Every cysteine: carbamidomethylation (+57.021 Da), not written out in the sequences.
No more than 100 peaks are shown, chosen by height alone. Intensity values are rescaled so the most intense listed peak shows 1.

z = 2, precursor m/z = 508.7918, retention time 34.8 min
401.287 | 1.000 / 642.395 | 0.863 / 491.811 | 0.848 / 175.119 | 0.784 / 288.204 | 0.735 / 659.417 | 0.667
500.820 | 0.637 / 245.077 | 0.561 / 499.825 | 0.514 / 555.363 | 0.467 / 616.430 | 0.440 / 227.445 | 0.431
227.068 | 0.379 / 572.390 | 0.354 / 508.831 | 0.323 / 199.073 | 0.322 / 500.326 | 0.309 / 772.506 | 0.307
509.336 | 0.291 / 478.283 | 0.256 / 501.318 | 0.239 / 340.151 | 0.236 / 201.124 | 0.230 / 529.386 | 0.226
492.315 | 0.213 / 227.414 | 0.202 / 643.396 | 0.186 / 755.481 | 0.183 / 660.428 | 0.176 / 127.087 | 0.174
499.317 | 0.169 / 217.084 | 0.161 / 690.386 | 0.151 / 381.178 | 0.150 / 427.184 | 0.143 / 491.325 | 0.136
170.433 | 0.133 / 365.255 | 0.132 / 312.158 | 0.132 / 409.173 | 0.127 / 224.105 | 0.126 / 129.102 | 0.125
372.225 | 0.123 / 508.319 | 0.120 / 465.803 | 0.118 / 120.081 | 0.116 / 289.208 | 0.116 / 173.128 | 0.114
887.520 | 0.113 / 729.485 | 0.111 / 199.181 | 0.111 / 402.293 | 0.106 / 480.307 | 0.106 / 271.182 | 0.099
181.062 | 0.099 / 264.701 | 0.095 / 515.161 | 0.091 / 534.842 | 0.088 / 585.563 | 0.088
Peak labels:
175.119  y1 +R
288.204  y2 +I
401.287  y3 +I
572.390  y4 +K(carb)
659.417  y5 +S
772.506  y6 +L
887.520  y7 +D
245.077  b2 +ED
555.363  y4-NH3
642.395  y5-NH3
755.481  y6-NH3
227.068  b2-H2O
340.151  b3-H2O
427.184  b4-H2O
217.084  a2
173.128  int. LS-CO
201.124  int. LS
372.225  int. LSK(carb)
289.208  y2 isotope
402.293  y3 isotope
643.396  y5-NH3 isotope
Proposed peptide: EDLSK(carb)IIR, probability 90%
Chemical formula: C43H77N13O15
Monoisotopic mass: 1015.5662 Da
Mass error: +2.8 ppm
Intensity explained: 49%
Cleavages seen: 7 of 7
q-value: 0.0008
Source protein: Protein FAM98B (FAM98B, Q52LJ0)
Protein's organism: Homo sapiens
Residues the ladder does not order: none

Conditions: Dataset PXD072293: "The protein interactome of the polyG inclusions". Organism(s): Homo sapiens. The study identifies proteins associated with polyG intranuclear inclusions, relevant to neuronal intranuclear inclusion disease. HEK293T cells expressing nuclear-localized polyG–EGFP were lysed and the inclusions were purified by differential centrifugation and high-salt and sarcosyl washes, then analysed by proteomics. Experimental condition: strain: HEK293T; material: cells; genotype: nuclear polyG-EGFP overexpression; treatment: transfection with polyG-EGFP plasmid; time: 48 hours post transfection; extract: purified sarcosyl-insoluble inclusion fraction. Proteins were subjected to digestion with trypsin. For these measurements the instrument was timsTOF Pro and fragmentation was done by HCD.